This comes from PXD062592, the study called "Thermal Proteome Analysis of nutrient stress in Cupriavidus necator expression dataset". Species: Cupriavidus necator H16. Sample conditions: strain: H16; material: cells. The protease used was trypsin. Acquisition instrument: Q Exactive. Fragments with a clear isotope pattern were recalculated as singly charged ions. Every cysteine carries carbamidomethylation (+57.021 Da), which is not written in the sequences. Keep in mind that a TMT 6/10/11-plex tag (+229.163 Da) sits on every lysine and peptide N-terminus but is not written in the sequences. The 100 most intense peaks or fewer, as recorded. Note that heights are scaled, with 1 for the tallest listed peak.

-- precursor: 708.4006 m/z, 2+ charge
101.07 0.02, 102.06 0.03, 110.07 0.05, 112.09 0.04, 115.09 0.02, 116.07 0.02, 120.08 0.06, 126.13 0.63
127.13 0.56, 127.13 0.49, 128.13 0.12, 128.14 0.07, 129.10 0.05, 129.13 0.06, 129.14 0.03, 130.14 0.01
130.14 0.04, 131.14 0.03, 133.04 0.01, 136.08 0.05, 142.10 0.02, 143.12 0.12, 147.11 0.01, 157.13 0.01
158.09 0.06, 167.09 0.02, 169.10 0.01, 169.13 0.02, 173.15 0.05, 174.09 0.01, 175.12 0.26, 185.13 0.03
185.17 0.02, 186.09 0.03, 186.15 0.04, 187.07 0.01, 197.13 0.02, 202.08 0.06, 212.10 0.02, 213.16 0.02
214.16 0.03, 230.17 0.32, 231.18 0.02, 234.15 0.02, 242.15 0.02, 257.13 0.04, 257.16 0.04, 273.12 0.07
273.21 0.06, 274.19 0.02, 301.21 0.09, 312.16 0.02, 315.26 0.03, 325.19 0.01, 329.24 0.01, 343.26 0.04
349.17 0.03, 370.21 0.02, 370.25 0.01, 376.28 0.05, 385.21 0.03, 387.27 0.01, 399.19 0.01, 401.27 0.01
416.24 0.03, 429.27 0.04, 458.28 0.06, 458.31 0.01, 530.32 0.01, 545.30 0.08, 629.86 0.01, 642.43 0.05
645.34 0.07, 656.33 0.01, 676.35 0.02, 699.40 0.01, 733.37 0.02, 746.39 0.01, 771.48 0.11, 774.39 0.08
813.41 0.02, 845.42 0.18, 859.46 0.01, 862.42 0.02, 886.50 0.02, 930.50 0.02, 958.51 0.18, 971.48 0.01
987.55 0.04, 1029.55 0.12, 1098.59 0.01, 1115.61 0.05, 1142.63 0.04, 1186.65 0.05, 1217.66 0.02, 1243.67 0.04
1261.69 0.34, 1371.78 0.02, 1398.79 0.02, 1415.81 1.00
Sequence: AQTDEALALVR 0.90
Modified residues: only the fixed ones
Theoretical neutral mass: 1414.7983 Da
Error: -8.2 ppm
Matched intensity: 72%
Bonds covered: 10 of 10
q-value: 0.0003
Measured neutral mass: 1414.787 Da
Identified fragments: imm(Q) = 101.07 | imm(E) = 102.06 | imm(R-NH3) = 112.09 | tag reporter = 126.13 | tag reporter = 127.13 | tag reporter = 127.13 | tag reporter = 128.13 | tag reporter = 128.14 | tag reporter = 129.13 | tag reporter = 129.14 | tag reporter = 130.14 | tag reporter = 130.14 | tag reporter = 131.14 | y1-NH3 = 158.09 | y1 = 175.12 | cleaved tag = 230.17 | cleaved tag isotope = 231.18 | y2-NH3 = 257.16 | a1 = 273.21 | y2 = 274.19 | b1 = 301.21 | y3-NH3 = 370.25 | y3 = 387.27 | a2 = 401.27 | b2 = 429.27 | y4 = 458.31 | b3 = 530.32 | y6 = 642.43 | b4 = 645.34 | parent-H2O 2+ = 699.40 | a5 = 746.39 | y7 = 771.48 | b5 = 774.39 | b6 = 845.42 | y8 = 886.50 | b7 = 958.51 | y9 = 987.55 | b8 = 1029.55 | y10-NH3 = 1098.59 | y10 = 1115.61 | b9 = 1142.63 | parent = 1415.81